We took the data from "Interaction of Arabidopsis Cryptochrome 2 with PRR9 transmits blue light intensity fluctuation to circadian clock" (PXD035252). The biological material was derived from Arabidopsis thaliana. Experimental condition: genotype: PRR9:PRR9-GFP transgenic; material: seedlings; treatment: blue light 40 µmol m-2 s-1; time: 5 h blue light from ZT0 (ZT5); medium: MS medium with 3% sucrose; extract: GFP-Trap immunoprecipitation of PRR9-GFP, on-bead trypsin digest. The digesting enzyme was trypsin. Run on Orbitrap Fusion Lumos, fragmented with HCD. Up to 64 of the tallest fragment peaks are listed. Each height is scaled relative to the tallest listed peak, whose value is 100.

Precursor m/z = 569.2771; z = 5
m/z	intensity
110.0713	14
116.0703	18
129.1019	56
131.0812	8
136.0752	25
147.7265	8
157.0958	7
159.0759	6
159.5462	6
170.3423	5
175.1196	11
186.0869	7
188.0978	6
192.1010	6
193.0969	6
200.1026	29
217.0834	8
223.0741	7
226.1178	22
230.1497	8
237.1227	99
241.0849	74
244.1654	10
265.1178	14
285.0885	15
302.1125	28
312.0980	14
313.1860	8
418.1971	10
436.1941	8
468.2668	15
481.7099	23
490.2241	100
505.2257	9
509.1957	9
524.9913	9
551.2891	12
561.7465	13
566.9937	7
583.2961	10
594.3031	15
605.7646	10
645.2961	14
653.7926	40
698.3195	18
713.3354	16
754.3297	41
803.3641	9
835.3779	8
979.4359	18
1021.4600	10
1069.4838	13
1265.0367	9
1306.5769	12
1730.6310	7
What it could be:
1) TYAQIKPSETTSTKPSTGEHDDGHVR: 0.90
Matched intensity: 37%
Neutral mass: 2841.349 Da
Order taken from the database: T1-Y2, A3-K6, P7-K14, P15-S16, G18-E19, G23-V25
Peak labels: 175.1196 (y(1)), 468.2668 (y(4)), 583.2961 (y(5)), 698.3195 (y(6)), 835.3779 (y(7)), 418.1971 (y(7)^2+), 1021.4600 (y(9)), 561.7465 (y(10)^2+), 1306.5769 (y(12)), 653.7926 (y(12)^2+), 436.1941 (y(12)^3+), 1069.4838 (y(20)^2+), 713.3354 (y(20)^3+), 265.1178 (b(2)), 803.3641 (y(15)-NH3^2+), 551.2891 (b(10)-H2O^2+), 237.1227 (a(2)), 313.1860 (internal AQI), 110.0713 (imm. H), 136.0752 (imm. Y)